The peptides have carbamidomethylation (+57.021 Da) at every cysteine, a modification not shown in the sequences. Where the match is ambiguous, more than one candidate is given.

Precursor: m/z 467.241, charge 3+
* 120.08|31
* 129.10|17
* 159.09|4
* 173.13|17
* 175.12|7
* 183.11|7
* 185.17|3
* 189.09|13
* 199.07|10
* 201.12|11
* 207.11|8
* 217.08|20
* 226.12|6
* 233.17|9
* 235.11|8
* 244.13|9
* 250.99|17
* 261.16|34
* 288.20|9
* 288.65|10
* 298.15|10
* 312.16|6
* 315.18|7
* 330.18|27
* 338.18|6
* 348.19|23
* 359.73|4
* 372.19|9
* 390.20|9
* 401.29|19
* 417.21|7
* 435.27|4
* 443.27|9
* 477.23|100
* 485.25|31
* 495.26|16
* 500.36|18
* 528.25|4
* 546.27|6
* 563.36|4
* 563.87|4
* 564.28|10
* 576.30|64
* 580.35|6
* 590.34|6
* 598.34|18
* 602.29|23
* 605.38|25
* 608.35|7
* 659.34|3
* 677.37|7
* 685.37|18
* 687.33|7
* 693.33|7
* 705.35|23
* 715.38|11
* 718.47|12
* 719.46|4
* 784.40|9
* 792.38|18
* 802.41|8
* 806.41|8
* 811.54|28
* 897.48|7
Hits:
#1 FSIFLSEVSENK (99%)
Modified residues: none | Theoretical neutral mass: 1398.7031 Da | Backbone bonds with an ion: 9 of 11 | Protein match: Volume-regulated anion channel subunit LRRC8B (LRRC8B, Q6P9F7) | Observed mass: 1398.701 Da
Interpreted peaks:
* 120.08|31 immonium F
* 129.10|17 y1-H2O
* 159.09|4 ?
* 173.13|17 int. SI-CO
* 175.12|7 ?
* 183.11|7 int. SI-H2O
* 185.17|3 ?
* 189.09|13 int. SE-CO
* 199.07|10 int. SE-H2O
* 201.12|11 int. SI
* 207.11|8 a2
* 217.08|20 int. SE
* 226.12|6 ?
* 233.17|9 ?
* 235.11|8 b2
* 244.13|9 y2-NH3
* 250.99|17 ?
* 261.16|34 y2
* 288.20|9 ?
* 288.65|10 y5++
* 298.15|10 ?
* 312.16|6 ?
* 315.18|7 ?
* 330.18|27 b3-H2O
* 338.18|6 ?
* 348.19|23 b3
* 359.73|4 ?
* 372.19|9 y3-H2O
* 390.20|9 y3
* 401.29|19 ?
* 417.21|7 ?
* 435.27|4 ?
* 443.27|9 ?
* 477.23|100 y4
* 485.25|31 ?
* 495.26|16 b4
* 500.36|18 ?
* 528.25|4 ?
* 546.27|6 ?
* 563.36|4 ?
* 563.87|4 ?
* 564.28|10 ?
* 576.30|64 y5
* 580.35|6 a5
* 590.34|6 b5-H2O
* 598.34|18 ?
* 602.29|23 ?
* 605.38|25 ?
* 608.35|7 b5
* 659.34|3 ?
* 677.37|7 b6-H2O
* 685.37|18 ?
* 687.33|7 y6-H2O
* 693.33|7 ?
* 705.35|23 y6
* 715.38|11 ?
* 718.47|12 ?
* 719.46|4 ?
* 784.40|9 ?
* 792.38|18 y7
* 802.41|8 ?
* 806.41|8 b7-H2O
* 811.54|28 ?
* 897.48|7 ?

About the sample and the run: The sample was prepared from Homo sapiens. Proteolysis: trypsin. Acquired with HCD fragmentation.